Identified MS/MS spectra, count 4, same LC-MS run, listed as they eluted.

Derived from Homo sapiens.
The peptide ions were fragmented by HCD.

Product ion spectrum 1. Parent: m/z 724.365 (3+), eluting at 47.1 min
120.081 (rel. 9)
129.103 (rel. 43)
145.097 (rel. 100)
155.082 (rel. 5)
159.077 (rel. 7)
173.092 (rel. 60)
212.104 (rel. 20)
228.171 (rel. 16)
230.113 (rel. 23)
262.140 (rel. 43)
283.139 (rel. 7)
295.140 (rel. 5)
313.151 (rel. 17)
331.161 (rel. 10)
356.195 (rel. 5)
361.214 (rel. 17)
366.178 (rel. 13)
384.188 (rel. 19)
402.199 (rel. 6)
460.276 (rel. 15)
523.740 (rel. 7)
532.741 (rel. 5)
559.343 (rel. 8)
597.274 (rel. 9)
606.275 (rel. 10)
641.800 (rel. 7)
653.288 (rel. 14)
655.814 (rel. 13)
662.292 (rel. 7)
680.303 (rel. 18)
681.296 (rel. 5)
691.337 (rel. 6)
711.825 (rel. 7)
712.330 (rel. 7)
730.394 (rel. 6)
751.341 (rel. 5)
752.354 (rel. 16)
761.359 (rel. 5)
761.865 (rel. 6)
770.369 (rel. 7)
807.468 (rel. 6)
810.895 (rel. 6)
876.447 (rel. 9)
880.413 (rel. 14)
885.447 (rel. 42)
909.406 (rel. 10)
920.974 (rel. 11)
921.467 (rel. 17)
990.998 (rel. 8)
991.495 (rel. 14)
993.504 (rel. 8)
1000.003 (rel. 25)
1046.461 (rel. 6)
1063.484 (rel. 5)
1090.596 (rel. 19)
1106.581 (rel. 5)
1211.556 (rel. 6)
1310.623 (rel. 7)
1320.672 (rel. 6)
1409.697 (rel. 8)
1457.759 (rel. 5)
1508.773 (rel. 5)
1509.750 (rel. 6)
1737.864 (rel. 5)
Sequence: TAGTAPSGAHTEPWTFVVVKD [99%]
Fragment assignments:
120.081 (rel. 9) [immonium F]
129.103 (rel. 43) [?]
145.097 (rel. 100) [a(2)]
155.082 (rel. 5) [b(2)-H2O]
159.077 (rel. 7) [int(GT)]
173.092 (rel. 60) [b(2)]
212.104 (rel. 20) [b(3)-H2O]
228.171 (rel. 16) [int(VK)]
230.113 (rel. 23) [b(3)]
262.140 (rel. 43) [y(2)]
283.139 (rel. 7) [?]
295.140 (rel. 5) [?]
313.151 (rel. 17) [b(4)-H2O]
331.161 (rel. 10) [b(4)]
356.195 (rel. 5) [?]
361.214 (rel. 17) [y(3)]
366.178 (rel. 13) [?]
384.188 (rel. 19) [b(5)-H2O]
402.199 (rel. 6) [b(5)]
460.276 (rel. 15) [y(4)]
523.740 (rel. 7) [?]
532.741 (rel. 5) [?]
559.343 (rel. 8) [y(5)]
597.274 (rel. 9) [?]
606.275 (rel. 10) [?]
641.800 (rel. 7) [?]
653.288 (rel. 14) [?]
655.814 (rel. 13) [?]
662.292 (rel. 7) [?]
680.303 (rel. 18) [?]
681.296 (rel. 5) [?]
691.337 (rel. 6) [?]
711.825 (rel. 7) [?]
712.330 (rel. 7) [?]
730.394 (rel. 6) [int(PWTFVV)]
751.341 (rel. 5) [?]
752.354 (rel. 16) [?]
761.359 (rel. 5) [?]
761.865 (rel. 6) [?]
770.369 (rel. 7) [?]
807.468 (rel. 6) [y(7)]
810.895 (rel. 6) [?]
876.447 (rel. 9) [y(16)-H2O^2]
880.413 (rel. 14) [?]
885.447 (rel. 42) [y(16)^2]
909.406 (rel. 10) [?]
920.974 (rel. 11) [y(17)^2]
921.467 (rel. 17) [y(17)^2 13C]
990.998 (rel. 8) [y(19)-H2O^2]
991.495 (rel. 14) [y(19)-NH3^2]
993.504 (rel. 8) [?]
1000.003 (rel. 25) [y(19)^2]
1046.461 (rel. 6) [?]
1063.484 (rel. 5) [b(12)-H2O]
1090.596 (rel. 19) [y(9)]
1106.581 (rel. 5) [?]
1211.556 (rel. 6) [?]
1310.623 (rel. 7) [?]
1320.672 (rel. 6) [y(11)]
1409.697 (rel. 8) [?]
1457.759 (rel. 5) [y(12)]
1508.773 (rel. 5) [?]
1509.750 (rel. 6) [?]
1737.864 (rel. 5) [?]

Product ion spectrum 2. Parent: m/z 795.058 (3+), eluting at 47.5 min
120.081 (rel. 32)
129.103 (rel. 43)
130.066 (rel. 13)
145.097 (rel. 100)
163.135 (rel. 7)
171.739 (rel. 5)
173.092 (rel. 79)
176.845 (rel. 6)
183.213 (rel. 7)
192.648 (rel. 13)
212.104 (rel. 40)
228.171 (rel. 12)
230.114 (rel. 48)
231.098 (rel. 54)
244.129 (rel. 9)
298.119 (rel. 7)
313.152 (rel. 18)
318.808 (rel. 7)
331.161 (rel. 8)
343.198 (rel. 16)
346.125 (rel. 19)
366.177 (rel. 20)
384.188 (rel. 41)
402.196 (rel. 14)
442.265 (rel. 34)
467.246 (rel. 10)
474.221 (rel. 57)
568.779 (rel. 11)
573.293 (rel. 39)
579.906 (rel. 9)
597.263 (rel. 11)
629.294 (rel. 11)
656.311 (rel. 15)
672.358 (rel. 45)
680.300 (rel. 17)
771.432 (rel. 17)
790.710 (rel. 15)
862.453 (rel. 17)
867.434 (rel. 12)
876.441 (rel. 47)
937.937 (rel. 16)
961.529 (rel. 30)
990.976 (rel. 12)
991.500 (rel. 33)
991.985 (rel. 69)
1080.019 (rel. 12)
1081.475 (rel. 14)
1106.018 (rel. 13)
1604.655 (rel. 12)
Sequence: TAGTAPSGAHTEPWTFVVVKDPD [99%]
Fragment assignments:
120.081 (rel. 32) [immonium F]
129.103 (rel. 43) [?]
130.066 (rel. 13) [?]
145.097 (rel. 100) [a(2)]
163.135 (rel. 7) [?]
171.739 (rel. 5) [?]
173.092 (rel. 79) [b(2)]
176.845 (rel. 6) [?]
183.213 (rel. 7) [?]
192.648 (rel. 13) [?]
212.104 (rel. 40) [b(3)-H2O]
228.171 (rel. 12) [int(VK)]
230.114 (rel. 48) [b(3)]
231.098 (rel. 54) [y(2)]
244.129 (rel. 9) [int(KD)]
298.119 (rel. 7) [?]
313.152 (rel. 18) [b(4)-H2O]
318.808 (rel. 7) [?]
331.161 (rel. 8) [b(4)]
343.198 (rel. 16) [int(VKD)]
346.125 (rel. 19) [y(3)]
366.177 (rel. 20) [?]
384.188 (rel. 41) [b(5)-H2O]
402.196 (rel. 14) [b(5)]
442.265 (rel. 34) [int(VVKD)]
467.246 (rel. 10) [?]
474.221 (rel. 57) [y(4)]
568.779 (rel. 11) [?]
573.293 (rel. 39) [y(5)]
579.906 (rel. 9) [?]
597.263 (rel. 11) [?]
629.294 (rel. 11) [?]
656.311 (rel. 15) [?]
672.358 (rel. 45) [y(6)]
680.300 (rel. 17) [?]
771.432 (rel. 17) [y(7)]
790.710 (rel. 15) [?]
862.453 (rel. 17) [?]
867.434 (rel. 12) [?]
876.441 (rel. 47) [?]
937.937 (rel. 16) [?]
961.529 (rel. 30) [?]
990.976 (rel. 12) [?]
991.500 (rel. 33) [y(18)^2]
991.985 (rel. 69) [?]
1080.019 (rel. 12) [?]
1081.475 (rel. 14) [?]
1106.018 (rel. 13) [?]
1604.655 (rel. 12) [?]

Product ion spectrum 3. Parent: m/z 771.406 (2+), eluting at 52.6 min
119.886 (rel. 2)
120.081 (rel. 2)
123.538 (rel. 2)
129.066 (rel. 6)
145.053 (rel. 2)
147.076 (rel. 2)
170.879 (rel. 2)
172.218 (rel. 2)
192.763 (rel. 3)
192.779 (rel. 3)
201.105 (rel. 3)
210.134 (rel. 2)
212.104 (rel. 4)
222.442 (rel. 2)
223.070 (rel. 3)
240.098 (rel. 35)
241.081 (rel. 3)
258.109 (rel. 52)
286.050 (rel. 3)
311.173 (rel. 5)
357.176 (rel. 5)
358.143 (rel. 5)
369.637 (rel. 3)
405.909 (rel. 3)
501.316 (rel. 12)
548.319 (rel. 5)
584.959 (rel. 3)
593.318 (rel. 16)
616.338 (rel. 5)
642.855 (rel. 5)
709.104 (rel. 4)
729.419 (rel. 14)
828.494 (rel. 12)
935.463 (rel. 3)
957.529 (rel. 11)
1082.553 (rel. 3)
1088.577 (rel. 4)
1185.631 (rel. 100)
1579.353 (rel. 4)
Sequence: EQVPMEVIDNVIR [99%]
Fragment assignments:
119.886 (rel. 2) [?]
120.081 (rel. 2) [?]
123.538 (rel. 2) [?]
129.066 (rel. 6) [?]
145.053 (rel. 2) [?]
147.076 (rel. 2) [?]
170.879 (rel. 2) [?]
172.218 (rel. 2) [?]
192.763 (rel. 3) [?]
192.779 (rel. 3) [?]
201.105 (rel. 3) [?]
210.134 (rel. 2) [?]
212.104 (rel. 4) [?]
222.442 (rel. 2) [?]
223.070 (rel. 3) [?]
240.098 (rel. 35) [b(2)-H2O]
241.081 (rel. 3) [b(2)-NH3]
258.109 (rel. 52) [b(2)]
286.050 (rel. 3) [?]
311.173 (rel. 5) [?]
357.176 (rel. 5) [b(3)]
358.143 (rel. 5) [int(PME)]
369.637 (rel. 3) [?]
405.909 (rel. 3) [?]
501.316 (rel. 12) [y(4)]
548.319 (rel. 5) [?]
584.959 (rel. 3) [?]
593.318 (rel. 16) [y(10)^2]
616.338 (rel. 5) [y(5)]
642.855 (rel. 5) [y(11)^2]
709.104 (rel. 4) [?]
729.419 (rel. 14) [y(6)]
828.494 (rel. 12) [y(7)]
935.463 (rel. 3) [?]
957.529 (rel. 11) [y(8)]
1082.553 (rel. 3) [?]
1088.577 (rel. 4) [y(9)]
1185.631 (rel. 100) [y(10)]
1579.353 (rel. 4) [?]

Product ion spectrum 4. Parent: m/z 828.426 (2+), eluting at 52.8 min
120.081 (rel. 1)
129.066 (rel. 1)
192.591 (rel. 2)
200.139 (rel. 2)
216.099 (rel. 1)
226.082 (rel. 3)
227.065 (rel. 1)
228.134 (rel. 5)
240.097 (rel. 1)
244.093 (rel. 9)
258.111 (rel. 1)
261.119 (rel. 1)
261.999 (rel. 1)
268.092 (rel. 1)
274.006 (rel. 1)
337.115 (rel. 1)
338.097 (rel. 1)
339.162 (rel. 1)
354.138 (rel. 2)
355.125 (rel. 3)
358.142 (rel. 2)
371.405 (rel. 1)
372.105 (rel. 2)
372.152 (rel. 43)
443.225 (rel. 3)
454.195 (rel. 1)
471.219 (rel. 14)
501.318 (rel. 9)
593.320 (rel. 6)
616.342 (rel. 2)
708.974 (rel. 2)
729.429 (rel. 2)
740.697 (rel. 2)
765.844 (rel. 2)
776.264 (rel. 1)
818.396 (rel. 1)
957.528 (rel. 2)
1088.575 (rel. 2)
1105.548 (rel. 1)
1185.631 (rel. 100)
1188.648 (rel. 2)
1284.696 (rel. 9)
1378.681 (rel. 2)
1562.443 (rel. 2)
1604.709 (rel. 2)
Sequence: NEQVPMEVIDNVIR [99%]
Fragment assignments:
120.081 (rel. 1) [?]
129.066 (rel. 1) [?]
192.591 (rel. 2) [?]
200.139 (rel. 2) [int(QV-CO)]
216.099 (rel. 1) [a(2)]
226.082 (rel. 3) [b(2)-H2O]
227.065 (rel. 1) [b(2)-NH3]
228.134 (rel. 5) [int(QV)]
240.097 (rel. 1) [int(EQ-H2O)]
244.093 (rel. 9) [b(2)]
258.111 (rel. 1) [int(EQ)]
261.119 (rel. 1) [?]
261.999 (rel. 1) [?]
268.092 (rel. 1) [?]
274.006 (rel. 1) [?]
337.115 (rel. 1) [?]
338.097 (rel. 1) [?]
339.162 (rel. 1) [?]
354.138 (rel. 2) [b(3)-H2O]
355.125 (rel. 3) [b(3)-NH3]
358.142 (rel. 2) [int(PME)]
371.405 (rel. 1) [?]
372.105 (rel. 2) [?]
372.152 (rel. 43) [b(3)]
443.225 (rel. 3) [a(4)]
454.195 (rel. 1) [b(4)-NH3]
471.219 (rel. 14) [b(4)]
501.318 (rel. 9) [y(4)]
593.320 (rel. 6) [y(10)^2]
616.342 (rel. 2) [y(5)]
708.974 (rel. 2) [?]
729.429 (rel. 2) [y(6)]
740.697 (rel. 2) [?]
765.844 (rel. 2) [?]
776.264 (rel. 1) [?]
818.396 (rel. 1) [?]
957.528 (rel. 2) [y(8)]
1088.575 (rel. 2) [y(9)]
1105.548 (rel. 1) [?]
1185.631 (rel. 100) [y(10)]
1188.648 (rel. 2) [?]
1284.696 (rel. 9) [y(11)]
1378.681 (rel. 2) [?]
1562.443 (rel. 2) [?]
1604.709 (rel. 2) [?]